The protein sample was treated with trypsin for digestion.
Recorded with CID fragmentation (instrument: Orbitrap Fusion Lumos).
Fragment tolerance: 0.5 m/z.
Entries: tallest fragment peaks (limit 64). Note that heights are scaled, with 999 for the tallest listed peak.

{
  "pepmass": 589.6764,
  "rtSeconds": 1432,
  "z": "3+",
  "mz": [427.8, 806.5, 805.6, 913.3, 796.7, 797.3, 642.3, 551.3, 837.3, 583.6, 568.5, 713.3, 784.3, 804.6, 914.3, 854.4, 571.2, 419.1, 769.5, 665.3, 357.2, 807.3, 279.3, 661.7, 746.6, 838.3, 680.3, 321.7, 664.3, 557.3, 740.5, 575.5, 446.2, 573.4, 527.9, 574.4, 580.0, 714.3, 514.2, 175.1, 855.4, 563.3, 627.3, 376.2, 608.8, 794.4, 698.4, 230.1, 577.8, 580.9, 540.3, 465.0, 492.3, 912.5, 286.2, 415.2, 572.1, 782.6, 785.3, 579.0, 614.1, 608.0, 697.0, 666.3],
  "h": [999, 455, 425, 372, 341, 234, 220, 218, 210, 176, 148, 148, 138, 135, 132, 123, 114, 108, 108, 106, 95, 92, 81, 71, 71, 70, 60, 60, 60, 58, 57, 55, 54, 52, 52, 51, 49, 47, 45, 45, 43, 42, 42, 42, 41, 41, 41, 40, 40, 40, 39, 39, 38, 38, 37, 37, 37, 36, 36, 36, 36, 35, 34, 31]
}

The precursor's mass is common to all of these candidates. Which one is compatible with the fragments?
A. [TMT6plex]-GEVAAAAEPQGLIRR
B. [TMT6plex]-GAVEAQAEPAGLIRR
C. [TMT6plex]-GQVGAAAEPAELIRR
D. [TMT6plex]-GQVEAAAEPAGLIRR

Answer: C

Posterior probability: 99%
Fragment assignments:
m/z 175.1: y1
m/z 557.3: y4
m/z 279.3: y4(2+)
m/z 854.4: y7
m/z 427.8: y7(2+)
m/z 492.3: y8(2+)
m/z 527.9: y9(2+)
m/z 563.3: y10(2+)
m/z 627.3: y12(2+)
m/z 415.2: b2
m/z 514.2: b3
m/z 571.2: b4
m/z 642.3: b5
m/z 713.3: b6
m/z 357.2: b6(2+)
m/z 784.3: b7
m/z 913.3: b8
m/z 796.7: b14(2+)
m/z 540.3: y4-NH3
m/z 583.6: prec-H2O(3+)
m/z 572.1: b4 isotope
m/z 714.3: b6 isotope
m/z 785.3: b7 isotope
m/z 855.4: y7 isotope
m/z 914.3: b8 isotope